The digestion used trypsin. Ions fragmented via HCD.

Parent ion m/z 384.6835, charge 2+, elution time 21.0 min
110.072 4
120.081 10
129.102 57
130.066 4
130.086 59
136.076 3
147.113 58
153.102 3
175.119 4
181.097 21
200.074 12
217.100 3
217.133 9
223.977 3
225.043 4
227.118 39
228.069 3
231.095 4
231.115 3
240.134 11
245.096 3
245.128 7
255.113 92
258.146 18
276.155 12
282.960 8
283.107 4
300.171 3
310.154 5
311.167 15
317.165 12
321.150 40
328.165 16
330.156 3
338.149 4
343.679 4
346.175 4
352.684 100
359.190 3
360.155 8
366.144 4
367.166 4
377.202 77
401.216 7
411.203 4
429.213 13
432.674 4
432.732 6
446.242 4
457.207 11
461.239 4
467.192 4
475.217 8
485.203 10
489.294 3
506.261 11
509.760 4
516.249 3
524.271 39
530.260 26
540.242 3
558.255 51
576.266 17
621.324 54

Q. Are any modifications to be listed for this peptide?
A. Yes. Reportable: oxidation on M1.

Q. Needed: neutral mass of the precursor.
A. 767.352 Da = 2 × (m/z − 1.00728).

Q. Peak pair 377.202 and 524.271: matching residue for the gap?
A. Here the gap is 147.069, a match for phenylalanine (F) with its residue mass of 147.068.

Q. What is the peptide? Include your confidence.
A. M(ox)PFTEK
Confidence: very high, 99%

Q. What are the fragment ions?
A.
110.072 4 ?
120.081 10 imm F
129.102 57 y1-H2O
130.066 4 ?
130.086 59 y1-NH3
136.076 3 ?
147.113 58 y1
153.102 3 ?
175.119 4 ?
181.097 21 b2-CH4SO
200.074 12 ?
217.100 3 a2
217.133 9 ?
223.977 3 ?
225.043 4 ?
227.118 39 ?
228.069 3 ?
231.095 4 ?
231.115 3 ?
240.134 11 ?
245.096 3 b2
245.128 7 ?
255.113 92 ?
258.146 18 y2-H2O
276.155 12 y2
282.960 8 ?
283.107 4 ?
300.171 3 ?
310.154 5 ?
311.167 15 y5++
317.165 12 ?
321.150 40 ?
328.165 16 b3-CH4SO
330.156 3 ?
338.149 4 ?
343.679 4 ?
346.175 4 internal PFT
352.684 100 precursor-CH4SO++
359.190 3 y3-H2O
360.155 8 ?
366.144 4 ?
367.166 4 ?
377.202 77 y3
401.216 7 ?
411.203 4 ?
429.213 13 b4-CH4SO
432.674 4 ?
432.732 6 ?
446.242 4 ?
457.207 11 ?
461.239 4 ?
467.192 4 ?
475.217 8 internal PFTE
485.203 10 ?
489.294 3 ?
506.261 11 y4-H2O
509.760 4 ?
516.249 3 ?
524.271 39 y4
530.260 26 ?
540.242 3 ?
558.255 51 b5-CH4SO
576.266 17 ?
621.324 54 y5

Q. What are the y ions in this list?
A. y1, y2, y3, y4 and y5.

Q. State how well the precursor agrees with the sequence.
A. Computed m/z 384.6835, giving +0.1 ppm error.

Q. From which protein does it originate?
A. X-ray repair cross-complementing protein 6 (XRCC6, P12956), residues 446 to 451.